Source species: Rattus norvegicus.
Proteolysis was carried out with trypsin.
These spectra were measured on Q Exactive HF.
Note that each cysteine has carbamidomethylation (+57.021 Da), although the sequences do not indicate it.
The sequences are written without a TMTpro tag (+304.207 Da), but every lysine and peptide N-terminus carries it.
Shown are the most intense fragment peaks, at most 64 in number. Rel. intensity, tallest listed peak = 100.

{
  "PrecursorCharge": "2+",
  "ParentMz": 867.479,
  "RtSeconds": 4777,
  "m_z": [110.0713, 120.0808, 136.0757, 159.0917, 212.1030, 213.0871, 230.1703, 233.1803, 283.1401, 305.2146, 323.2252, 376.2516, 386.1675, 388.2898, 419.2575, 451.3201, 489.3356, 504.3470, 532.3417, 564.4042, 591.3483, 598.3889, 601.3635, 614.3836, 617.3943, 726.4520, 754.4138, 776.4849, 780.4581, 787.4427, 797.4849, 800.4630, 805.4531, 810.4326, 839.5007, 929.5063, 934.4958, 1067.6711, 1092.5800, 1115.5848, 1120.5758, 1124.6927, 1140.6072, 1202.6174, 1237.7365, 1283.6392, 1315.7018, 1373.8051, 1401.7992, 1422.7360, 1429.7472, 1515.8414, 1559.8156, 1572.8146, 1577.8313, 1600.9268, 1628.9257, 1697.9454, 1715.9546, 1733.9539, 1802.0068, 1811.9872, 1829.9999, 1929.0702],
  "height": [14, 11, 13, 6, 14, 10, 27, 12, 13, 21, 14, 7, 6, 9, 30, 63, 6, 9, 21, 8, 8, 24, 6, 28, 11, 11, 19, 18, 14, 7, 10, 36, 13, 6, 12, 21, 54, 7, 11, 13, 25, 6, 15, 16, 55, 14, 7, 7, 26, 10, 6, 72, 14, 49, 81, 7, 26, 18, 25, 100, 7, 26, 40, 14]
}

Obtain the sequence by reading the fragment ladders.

The precursor appears at m/z 867.479 with charge 2+; its neutral mass is 1732.943 Da.

In the y series, reading runs from the C-terminus and begins at water plus a proton (19.018):
y1 451.3201: +432.3023 = K(+304.21)
y2 614.3836: +163.0635 = Y
y3 800.4630: +186.0794 = W
y4 929.5063: +129.0433 = E
y5 1115.5848: +186.0785 = W
y6 1202.6174: +87.0326 = S
y7 1315.7018: +113.0844 = L/I
From the last y ion to the whole peptide (MH+): 418.25 = N with the terminal +304.21

Reading the b ions from the N-terminus, with a proton (1.007) as the start:
b1 419.2575: +418.2502 = N with the terminal +304.21
b2 532.3417: +113.0842 = L/I
b4 805.4531: +273.1114 = a gap that could be C(+57.02) + L/I, or S + W
b5 934.4958: +129.0427 = E
b6 1120.5758: +186.0800 = W
b7 1283.6392: +163.0634 = Y
Spacing between the final b ion and MH+ minus water: 432.30 = K(+304.21)

The peptide matched here is NLSWEWYK; its mass is calculated as 1732.943 Da. Caveat: nothing in these steps tells L from I.

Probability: 0.99
Peaks accounted for: 136.0757: Y immonium | 159.0917: W immonium | 305.2146: cleaved tag | 419.2575: b1 | 451.3201: y1 | 504.3470: a2 | 532.3417: b2 | 601.3635: b3-H2O | 614.3836: y2 | 787.4427: b4-H2O | 800.4630: y3 | 805.4531: b4 | 929.5063: y4 | 934.4958: b5 | 1092.5800: a6 | 1115.5848: y5 | 1120.5758: b6 | 1202.6174: y6 | 1283.6392: b7 | 1315.7018: y7 | 1733.9539: prec